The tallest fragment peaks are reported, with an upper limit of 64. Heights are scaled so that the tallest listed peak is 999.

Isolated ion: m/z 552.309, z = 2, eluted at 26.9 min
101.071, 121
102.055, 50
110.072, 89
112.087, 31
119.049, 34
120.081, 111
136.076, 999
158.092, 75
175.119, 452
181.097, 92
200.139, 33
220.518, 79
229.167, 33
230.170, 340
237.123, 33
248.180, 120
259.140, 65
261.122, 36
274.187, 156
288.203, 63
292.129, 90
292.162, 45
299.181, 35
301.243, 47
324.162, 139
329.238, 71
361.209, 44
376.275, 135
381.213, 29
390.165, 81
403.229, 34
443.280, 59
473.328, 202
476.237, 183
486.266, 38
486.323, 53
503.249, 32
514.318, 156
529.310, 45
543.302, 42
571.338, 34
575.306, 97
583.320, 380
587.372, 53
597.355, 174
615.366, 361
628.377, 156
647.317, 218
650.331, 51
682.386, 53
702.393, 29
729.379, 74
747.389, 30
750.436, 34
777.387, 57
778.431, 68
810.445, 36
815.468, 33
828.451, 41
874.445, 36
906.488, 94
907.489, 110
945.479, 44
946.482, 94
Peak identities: [(175.119, "y1 +R"), (529.310, "y5"), (628.377, "y6 +V"), (361.209, "b1 +[+229.1629]-M"), (476.237, "b2 +D"), (575.306, "b3 +V"), (729.379, "b5 +PG"), (828.451, "b6 +V"), (158.092, "y1-NH3"), (259.140, "y2-NH3"), (810.445, "b6-H2O"), (543.302, "prec-H2O++"), (112.087, "imm R-NH3"), (230.170, "intact tag")]
Shortlist:
* [+229.1629]-MDVPGVTR (prob. 99%)
Bonds covered: 6 of 7
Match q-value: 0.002
Protein match: Hsp20/alpha crystallin family protein (DQK91_13535, A0A6P1ZF78)
Residues: 35-42
Neutral mass: 1102.603 Da
Cleavage: one end was not made by the enzyme
Order not shown by the fragments: P4-G5

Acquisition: Organism of origin: Oceanidesulfovibrio marinus. Enzyme used for proteolysis: trypsin. The peptide ions were fragmented by HCD; the mass spectrometer was Q Exactive Plus.